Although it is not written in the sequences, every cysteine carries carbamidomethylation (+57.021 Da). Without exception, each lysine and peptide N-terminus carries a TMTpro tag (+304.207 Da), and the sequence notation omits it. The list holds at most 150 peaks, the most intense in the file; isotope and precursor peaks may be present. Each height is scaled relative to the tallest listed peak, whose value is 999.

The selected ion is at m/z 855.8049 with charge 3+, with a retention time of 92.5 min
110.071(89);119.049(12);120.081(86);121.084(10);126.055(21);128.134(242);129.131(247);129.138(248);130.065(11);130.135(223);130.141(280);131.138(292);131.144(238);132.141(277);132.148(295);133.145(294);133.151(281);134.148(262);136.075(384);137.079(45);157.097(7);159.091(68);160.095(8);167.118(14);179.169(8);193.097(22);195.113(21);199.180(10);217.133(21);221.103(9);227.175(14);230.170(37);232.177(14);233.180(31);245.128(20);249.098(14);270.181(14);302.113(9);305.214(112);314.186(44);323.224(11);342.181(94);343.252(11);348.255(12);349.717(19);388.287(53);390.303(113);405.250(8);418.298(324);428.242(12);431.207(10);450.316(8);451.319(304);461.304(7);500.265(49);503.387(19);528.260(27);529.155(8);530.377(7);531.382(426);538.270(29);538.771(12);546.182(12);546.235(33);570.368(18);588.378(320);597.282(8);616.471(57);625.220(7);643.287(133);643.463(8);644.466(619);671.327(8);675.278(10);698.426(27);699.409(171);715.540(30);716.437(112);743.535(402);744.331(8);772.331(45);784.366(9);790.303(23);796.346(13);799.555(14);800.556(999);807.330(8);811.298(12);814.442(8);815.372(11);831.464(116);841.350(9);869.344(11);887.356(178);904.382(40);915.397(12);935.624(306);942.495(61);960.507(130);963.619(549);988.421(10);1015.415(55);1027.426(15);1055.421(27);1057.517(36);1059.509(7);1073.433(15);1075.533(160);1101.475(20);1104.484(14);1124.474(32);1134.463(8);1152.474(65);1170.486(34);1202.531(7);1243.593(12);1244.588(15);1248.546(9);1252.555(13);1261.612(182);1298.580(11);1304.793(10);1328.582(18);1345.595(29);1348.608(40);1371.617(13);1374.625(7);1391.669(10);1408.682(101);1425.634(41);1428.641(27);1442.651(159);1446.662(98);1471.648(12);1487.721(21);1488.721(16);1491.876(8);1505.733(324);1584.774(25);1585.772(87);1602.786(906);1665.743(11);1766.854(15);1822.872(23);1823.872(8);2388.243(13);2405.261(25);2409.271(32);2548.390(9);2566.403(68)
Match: ILLVGYPPFWDEDQHK [99%]
Chemical formula: C110[13C]14H183N23[15N]4O31 | Precursor mass error: +0.2 ppm | Share of listed intensity explained: 87% | Cleavages seen: 15 of 15 | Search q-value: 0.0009 | Precursor neutral mass: 2564.393 Da | Specificity: one end was not made by the enzyme
Interpreted peaks: 451.319 is y1; 588.378 is y2; 716.437 is y3; 831.464 is y4; 960.507 is y5; 1075.533 is y6; 538.270 is y6++; 1261.612 is y7; 1408.682 is y8; 1505.733 is y9; 1602.786 is y10; 1822.872 is y12; 418.298 is b1; 531.382 is b2; 644.466 is b3; 743.535 is b4; 800.556 is b5; 963.619 is b6; 1304.793 is b9; 570.368 is y2-H2O; 698.426 is y3-H2O; 699.409 is y3-NH3; 814.442 is y4-NH3; 942.495 is y5-H2O; 1057.517 is y6-H2O; 1243.593 is y7-H2O; 1244.588 is y7-NH3; 1487.721 is y9-H2O; 1584.774 is y10-H2O; 1585.772 is y10-NH3; 390.303 is a1; 503.387 is a2; 616.471 is a3; 715.540 is a4; 935.624 is a6; 157.097 is internal VG; 167.118 is internal PP-CO; 195.113 is internal PP; 199.180 is internal LL-CO; 217.133 is internal PF-CO; 227.175 is internal LL; 245.128 is internal PF; 270.181 is internal LVG; 302.113 is internal WD; 342.181 is internal PPF; 431.207 is internal PFW; 528.260 is internal PPFW; 546.182 is internal WDED; 546.235 is internal PFWD; 643.287 is internal PPFWD; 675.278 is internal PFWDE; 772.331 is internal PPFWDE; 790.303 is internal PFWDED; 110.071 is imm. H; 120.081 is imm. F; 136.075 is imm. Y; 159.091 is imm. W; 305.214 is intact tag; 128.134 is tag reporter; 129.131 is tag reporter; 129.138 is tag reporter; 130.135 is tag reporter; 130.141 is tag reporter; 131.138 is tag reporter; 131.144 is tag reporter; 132.141 is tag reporter; 132.148 is tag reporter; 133.145 is tag reporter; 133.151 is tag reporter; 134.148 is tag reporter; 121.084 is imm. F iso1; 137.079 is imm. Y iso1; 160.095 is imm. W iso1; 538.771 is y6++ iso1; 1488.721 is y9-H2O iso1; 1823.872 is y12 iso1

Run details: Taxonomy: Rattus norvegicus. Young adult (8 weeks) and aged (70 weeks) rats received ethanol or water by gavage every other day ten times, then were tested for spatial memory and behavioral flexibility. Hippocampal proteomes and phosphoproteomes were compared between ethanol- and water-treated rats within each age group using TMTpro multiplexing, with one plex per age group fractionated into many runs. Experimental condition: material: hippocampus; time: aged (70 weeks old at start); tmt mix: ethanol gavage and water gavage rats; fraction: 16. Peptides were generated by digestion with trypsin. Acquired on Q Exactive HF.